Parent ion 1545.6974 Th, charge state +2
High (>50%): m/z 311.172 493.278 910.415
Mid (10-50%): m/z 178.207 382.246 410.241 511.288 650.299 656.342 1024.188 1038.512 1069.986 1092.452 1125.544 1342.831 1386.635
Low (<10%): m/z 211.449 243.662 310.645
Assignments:
650.299  y6
910.415  y8 +PY
1038.512  y9 +K
1125.544  y10 +S
1069.986  y19++
311.172  b3 +[+26.0157]-IGN
410.241  b4 +V
511.288  b5 +T
493.278  b5-H2O
656.342  b6-H2O
382.246  a4
Peptide: [+26.0157]-IGNVTYYDSTGQSEYNFSKPYSDETAK - tentative, 40%
Precursor neutral mass: 3089.380 Da

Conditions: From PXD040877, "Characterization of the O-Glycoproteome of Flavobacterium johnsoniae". Derived from Flavobacterium johnsoniae UW101. Conditions of this sample: strain: UW101; extract: SDS-PAGE gel bands, trypsin digest. The sample was digested using trypsin. Recorded on Orbitrap Fusion Lumos.